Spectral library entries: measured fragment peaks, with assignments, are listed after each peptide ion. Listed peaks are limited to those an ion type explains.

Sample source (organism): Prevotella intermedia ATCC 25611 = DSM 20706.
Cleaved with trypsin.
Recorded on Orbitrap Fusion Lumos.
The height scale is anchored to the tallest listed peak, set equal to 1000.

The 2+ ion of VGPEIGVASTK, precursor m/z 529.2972
(84.081; 50) [imm K-NH3]
(86.097; 82) [imm L/I]
(127.087; 91) [int. GP-CO]
(129.103; 345) [a2]
(130.087; 34) [y1-NH3]
(147.114; 80) [y1]
(155.083; 118) [int. GP]
(157.098; 100) [b2]
(199.109; 133) [int. PE-CO]
(227.104; 328) [int. PE]
(248.162; 62) [y2]
(254.152; 48) [b3]
(270.183; 84) [int. IGV]
(284.126; 220) [int. GPE]
(335.195; 99) [y3]
(340.189; 72) [int. PEI]
(355.200; 35) [a4]
(383.196; 57) [b4]
(397.212; 64) [int. GPEI]
(406.233; 145) [y4]
(442.252; 79) [y9-H2O^2]
(451.257; 1000) [y9^2]
(468.285; 55) [a5]
(470.762; 33) [y10-H2O^2]
(479.768; 111) [y10^2]
(496.281; 41) [b5]
(505.302; 73) [y5]
(562.324; 773) [y6]
(675.409; 603) [y7]
(786.442; 91) [y8-H2O]
(804.453; 321) [y8]
(901.506; 144) [y9]
(958.528; 299) [y10]
Confidence in the match: 99%

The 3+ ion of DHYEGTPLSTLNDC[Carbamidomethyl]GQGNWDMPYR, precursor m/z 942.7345
(136.076; 76) [imm Y]
(159.092; 48) [imm W]
(175.119; 254) [y1]
(183.149; 96) [int. PL-CO]
(211.144; 77) [int. PL]
(225.098; 45) [a2]
(230.077; 42) [int. ND]
(253.093; 471) [b2]
(280.166; 90) [int. PLS-H2O]
(298.176; 46) [int. PLS]
(301.130; 39) [int. HY]
(338.183; 54) [y2]
(343.161; 44) [int. LND]
(346.119; 44) [int. C[Carbamidomethyl]GQ]
(390.108; 48) [int. NDC[Carbamidomethyl]]
(391.659; 82) [b7-H2O^2]
(398.146; 47) [b3-H2O]
(400.664; 85) [b7^2]
(416.157; 312) [b3]
(418.209; 151) [y3-NH3]
(435.236; 1000) [y3]
(517.204; 47) [a4]
(545.200; 204) [b4]
(549.248; 41) [y4-NH3]
(566.276; 790) [y4]
(602.221; 106) [b5]
(675.273; 98) [a6]
(681.303; 302) [y5]
(685.258; 459) [b6-H2O]
(703.269; 619) [b6]
(782.310; 42) [b7-H2O]
(867.383; 226) [y6]
(885.409; 57) [a8]
(895.394; 78) [b8-H2O]
(913.405; 237) [b8]
(981.426; 125) [y7]
(982.427; 200) [b9-H2O]
(1000.436; 48) [b9]
(1021.425; 55) [y8-NH3]
(1038.446; 609) [y8]
(1083.475; 151) [b10-H2O]
(1101.486; 56) [b10]
(1149.480; 51) [y9-NH3]
(1166.507; 68) [y9]
(1196.561; 58) [b11-H2O]
(1206.500; 58) [y10-NH3]
(1223.526; 306) [y10]
(1383.556; 218) [y11]
(1443.636; 45) [b13]
(1498.584; 133) [y12]
(1595.603; 66) [y13-NH3]
(1612.625; 206) [y13]
Confidence in the match: 99%